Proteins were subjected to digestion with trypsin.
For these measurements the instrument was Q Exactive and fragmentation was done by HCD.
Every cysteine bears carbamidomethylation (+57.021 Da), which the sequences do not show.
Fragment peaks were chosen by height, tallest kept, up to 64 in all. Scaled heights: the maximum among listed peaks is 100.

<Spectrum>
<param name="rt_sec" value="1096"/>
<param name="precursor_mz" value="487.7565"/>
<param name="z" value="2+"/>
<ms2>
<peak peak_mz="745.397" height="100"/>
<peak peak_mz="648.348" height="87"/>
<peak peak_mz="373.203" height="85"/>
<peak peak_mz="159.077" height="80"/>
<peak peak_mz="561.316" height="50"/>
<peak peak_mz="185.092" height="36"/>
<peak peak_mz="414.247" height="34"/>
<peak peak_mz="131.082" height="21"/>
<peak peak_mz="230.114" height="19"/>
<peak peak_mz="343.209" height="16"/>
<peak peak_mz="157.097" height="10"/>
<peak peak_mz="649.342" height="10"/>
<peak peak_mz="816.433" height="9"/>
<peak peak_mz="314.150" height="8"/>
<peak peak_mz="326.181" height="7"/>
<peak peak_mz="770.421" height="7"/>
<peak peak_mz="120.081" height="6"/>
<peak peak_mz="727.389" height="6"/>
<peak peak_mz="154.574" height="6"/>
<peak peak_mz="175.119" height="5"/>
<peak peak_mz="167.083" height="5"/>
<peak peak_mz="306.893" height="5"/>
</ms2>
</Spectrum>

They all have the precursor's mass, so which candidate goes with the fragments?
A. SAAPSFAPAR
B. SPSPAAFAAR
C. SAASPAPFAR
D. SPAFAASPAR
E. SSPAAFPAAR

A: SAAPSFAPAR. Matched ions (b and y): 10 for A, 2 for B, 7 for C, 3 for D and 3 for E.

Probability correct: 99%
Labelled peaks: immonium F (120.081), a2+ (131.082), int(PS-CO) (157.097), b2+ (159.077), int(PS-H2O) (167.083), y1+ (175.119), int(PS) (185.092), b3+ (230.114), y3-NH3+ (326.181), y3+ (343.209), y7++ (373.203), y4+ (414.247), y5+ (561.316), y6+ (648.348), y7-H2O+ (727.389), y7+ (745.397), y8+ (816.433)